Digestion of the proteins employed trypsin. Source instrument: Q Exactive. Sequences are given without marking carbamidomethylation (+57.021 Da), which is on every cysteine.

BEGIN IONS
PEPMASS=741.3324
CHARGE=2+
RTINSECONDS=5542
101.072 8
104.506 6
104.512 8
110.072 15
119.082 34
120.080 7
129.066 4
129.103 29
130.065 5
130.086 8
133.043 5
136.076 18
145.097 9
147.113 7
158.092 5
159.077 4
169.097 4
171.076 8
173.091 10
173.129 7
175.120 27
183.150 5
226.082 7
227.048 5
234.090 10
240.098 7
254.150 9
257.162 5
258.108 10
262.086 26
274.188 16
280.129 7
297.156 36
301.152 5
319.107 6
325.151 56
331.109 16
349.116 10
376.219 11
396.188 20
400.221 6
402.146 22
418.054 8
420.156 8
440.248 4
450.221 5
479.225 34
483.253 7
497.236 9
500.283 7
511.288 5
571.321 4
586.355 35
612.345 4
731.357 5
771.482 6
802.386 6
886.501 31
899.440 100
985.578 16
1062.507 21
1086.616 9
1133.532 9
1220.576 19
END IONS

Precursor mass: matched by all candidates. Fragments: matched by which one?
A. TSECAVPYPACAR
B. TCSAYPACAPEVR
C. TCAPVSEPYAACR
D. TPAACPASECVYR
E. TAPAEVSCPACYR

Choice B, TCSAYPACAPEVR.

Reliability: firm
Assignments: y1 175.120, y2 274.188, y4 500.283, y5 571.321, y6 731.357, y7 802.386, y8 899.440, y8++ 450.221, y9 1062.507, y10 1133.532, y11 1220.576, b2 262.086, b3 349.116, b4 420.156, y1-NH3 158.092, y2-NH3 257.162, y4-NH3 483.253, b3-H2O 331.109, b4-H2O 402.146, a2 234.090, CSA internal 319.107, imm C(cam) 133.043, imm Y 136.076